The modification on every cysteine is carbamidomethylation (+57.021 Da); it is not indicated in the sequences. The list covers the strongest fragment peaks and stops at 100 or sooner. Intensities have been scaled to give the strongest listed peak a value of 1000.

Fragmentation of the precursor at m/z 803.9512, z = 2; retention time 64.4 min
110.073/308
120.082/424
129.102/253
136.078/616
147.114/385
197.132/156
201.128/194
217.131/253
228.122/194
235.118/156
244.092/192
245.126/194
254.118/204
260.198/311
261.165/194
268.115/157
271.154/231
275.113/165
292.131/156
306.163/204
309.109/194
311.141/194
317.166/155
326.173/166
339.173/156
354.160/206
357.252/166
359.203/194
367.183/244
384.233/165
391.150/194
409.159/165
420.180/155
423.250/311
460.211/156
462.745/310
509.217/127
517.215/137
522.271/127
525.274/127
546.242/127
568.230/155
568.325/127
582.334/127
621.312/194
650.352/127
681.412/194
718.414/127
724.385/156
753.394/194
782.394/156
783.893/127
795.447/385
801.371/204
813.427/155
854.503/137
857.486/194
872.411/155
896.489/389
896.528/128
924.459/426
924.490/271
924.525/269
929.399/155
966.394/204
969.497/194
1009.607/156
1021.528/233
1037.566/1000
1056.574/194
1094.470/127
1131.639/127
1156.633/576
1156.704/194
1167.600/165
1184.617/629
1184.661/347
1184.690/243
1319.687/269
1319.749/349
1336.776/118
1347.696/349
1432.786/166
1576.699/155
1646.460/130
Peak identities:
ion	m/z
y1 +K	147.114
y2 +L	260.198
y11	1336.776
b2 +NR	271.154
b3 +I	384.233
b5 +PS	568.325
b6 +L	681.412
b7 +N	795.447
b8 +E	924.490
b8^2	462.745
b9 +L	1037.566
b10 +F	1184.661
b11 +Y	1347.696
y1-18	129.102
y11-17	1319.749
b10-17	1167.600
Imm-F	120.082
Imm-Y	136.078
Suggested sequence: NRIPSLNELFYLK
Probability correct: 0.99
Modifications: none | Chemical formula: C75H119N19O20 | Calculated mass: 1605.8879 Da | Precursor mass error: -0.0 ppm | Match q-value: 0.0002 | Precursor neutral mass: 1605.888 Da

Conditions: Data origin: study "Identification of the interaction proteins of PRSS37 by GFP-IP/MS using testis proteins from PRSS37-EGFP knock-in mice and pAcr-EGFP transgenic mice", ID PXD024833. This one is from Mus musculus. Sample conditions: material: testis; genotype: PRSS37-EGFP knock-in heterozygous; extract: anti-GFP immunoprecipitation. Proteolysis: trypsin. The data come from TripleTOF 5600.